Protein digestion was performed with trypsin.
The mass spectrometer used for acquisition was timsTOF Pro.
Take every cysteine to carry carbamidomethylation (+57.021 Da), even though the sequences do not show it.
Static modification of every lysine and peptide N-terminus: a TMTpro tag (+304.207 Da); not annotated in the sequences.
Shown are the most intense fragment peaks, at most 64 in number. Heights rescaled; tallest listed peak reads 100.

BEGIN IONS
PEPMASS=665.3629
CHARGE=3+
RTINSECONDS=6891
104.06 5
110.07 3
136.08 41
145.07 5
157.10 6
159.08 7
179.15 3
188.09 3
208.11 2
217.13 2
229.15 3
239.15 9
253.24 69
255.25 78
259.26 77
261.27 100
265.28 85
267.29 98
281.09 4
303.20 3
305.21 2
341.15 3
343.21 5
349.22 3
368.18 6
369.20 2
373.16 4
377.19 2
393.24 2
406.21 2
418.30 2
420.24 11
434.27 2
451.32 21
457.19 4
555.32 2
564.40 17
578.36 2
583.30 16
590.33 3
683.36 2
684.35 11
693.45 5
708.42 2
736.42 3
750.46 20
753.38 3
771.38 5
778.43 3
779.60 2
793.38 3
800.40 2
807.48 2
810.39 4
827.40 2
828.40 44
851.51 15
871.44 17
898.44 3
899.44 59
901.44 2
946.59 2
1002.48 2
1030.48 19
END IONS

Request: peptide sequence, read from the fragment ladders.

The uncharged mass of the precursor at m/z 665.3629 (3+) is 1993.067 Da.

Reading the y ions from the C-terminus, with water plus a proton (19.018) as the start:
y1 451.32: +432.30 = K(+304.21)
y2 564.40: +113.08 = L/I
y? 750.46: +186.06 = a gap (could be W, or A + D, or E + G, in either order)
y? 851.51: +101.05 = T
Last y ion to whole peptide (MH+): 1142.56 = an unassigned stretch

With a proton (1.007) as the starting point, the b ladder from the N-terminus reads:
b1 420.24: +419.23 = D with the terminal +304.21
b2 583.30: +163.06 = Y
b3 684.35: +101.05 = T
b4 771.38: +87.03 = S
b5 828.40: +57.02 = G
b6 899.44: +71.04 = A
b7 1030.48: +131.04 = M

Joining the ladders at b 1030.48 and y 851.51: 113.09 = L/I

These steps get as far as DYTSGAMLT<186.06>LK, leaving the gaps open. I and L are not distinguished.

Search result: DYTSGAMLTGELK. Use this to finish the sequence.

Gap 186.06 -> GE (186.064)
The whole peptide comes to 1993.069 Da, against 1993.067 measured.

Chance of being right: 99%
Fragment assignments: 899.44 is b_6; 828.40 is b_5; 136.08 is immonium Y; 451.32 is y_1; 750.46 is y_4; 1030.48 is b_7; 564.40 is y_2; 871.44 is a_6; 583.30 is b_2; 851.51 is y_5; 420.24 is b_1; 684.35 is b_3; 771.38 is b_4; 810.39 is b_5-H2O; 753.38 is b_4-H2O; 305.21 is tag ion; 1002.48 is a_7; 800.40 is a_5